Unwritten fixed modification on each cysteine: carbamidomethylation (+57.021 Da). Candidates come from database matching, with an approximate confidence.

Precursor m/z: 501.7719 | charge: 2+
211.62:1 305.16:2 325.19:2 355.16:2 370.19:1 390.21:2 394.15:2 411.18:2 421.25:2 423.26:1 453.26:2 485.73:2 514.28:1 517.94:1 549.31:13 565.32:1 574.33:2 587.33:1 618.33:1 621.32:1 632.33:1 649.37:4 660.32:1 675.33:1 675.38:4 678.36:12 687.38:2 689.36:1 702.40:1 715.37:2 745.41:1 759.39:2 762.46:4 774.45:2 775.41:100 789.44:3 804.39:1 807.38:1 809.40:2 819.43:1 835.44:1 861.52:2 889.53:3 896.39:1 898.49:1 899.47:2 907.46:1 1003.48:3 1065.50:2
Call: NLPEQVFR, probability 98%
Error: -0.2 ppm | Intensity explained: 63% | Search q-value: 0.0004 | Source protein: Insulin-like growth factor-binding protein complex acid labile subunit (IGFALS, P35858) | Protein's organism: Homo sapiens | Neutral mass: 1001.529 Da
Interpreted peaks: 305.16 y2-NH3 | 325.19 b3 | 355.16 internal PEQ | 549.31 y4 | 678.36 y5 | 775.41 y6

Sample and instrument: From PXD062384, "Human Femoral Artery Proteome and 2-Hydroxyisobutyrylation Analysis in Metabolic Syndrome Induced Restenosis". The sample was obtained from Homo sapiens. Digestion of the proteins employed trypsin. The spectra were recorded on timsTOF Pro. Fragment peaks have been charge-reduced to 1+ wherever their charge could be determined.